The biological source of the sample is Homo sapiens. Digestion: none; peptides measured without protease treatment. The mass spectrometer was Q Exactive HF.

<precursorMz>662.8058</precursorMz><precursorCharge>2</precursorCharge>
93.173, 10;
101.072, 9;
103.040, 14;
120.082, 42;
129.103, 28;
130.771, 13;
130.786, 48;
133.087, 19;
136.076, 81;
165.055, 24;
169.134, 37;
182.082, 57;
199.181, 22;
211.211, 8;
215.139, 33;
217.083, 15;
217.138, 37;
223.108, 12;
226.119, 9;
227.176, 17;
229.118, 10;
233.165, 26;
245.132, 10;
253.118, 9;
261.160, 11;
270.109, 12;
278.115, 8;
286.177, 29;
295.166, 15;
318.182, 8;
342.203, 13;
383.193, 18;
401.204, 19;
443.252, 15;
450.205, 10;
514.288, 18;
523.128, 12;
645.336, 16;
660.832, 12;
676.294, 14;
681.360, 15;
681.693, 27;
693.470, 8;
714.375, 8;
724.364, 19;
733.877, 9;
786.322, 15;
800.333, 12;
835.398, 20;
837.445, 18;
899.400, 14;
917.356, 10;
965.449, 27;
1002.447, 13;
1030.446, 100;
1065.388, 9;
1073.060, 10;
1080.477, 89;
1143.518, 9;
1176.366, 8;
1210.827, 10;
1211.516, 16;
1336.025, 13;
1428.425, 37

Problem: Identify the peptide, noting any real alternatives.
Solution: LMDC[Carbamidomethyl]RPQELY (confidence 99%)

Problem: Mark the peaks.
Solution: 182.08: y1, 295.17: y2, 965.45: y7, 1080.48: y8, 1211.52: y9, 245.13: b2, 676.29: b5, 1030.45: b8, 1143.52: b9, 217.14: a2, 1002.45: a8, 101.07: imm(Q), 136.08: imm(Y)

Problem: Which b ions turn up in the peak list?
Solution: b2, b5, b8 and b9.

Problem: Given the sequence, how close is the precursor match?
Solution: m/z calculated: 662.8048. Resulting error: +1.4 ppm.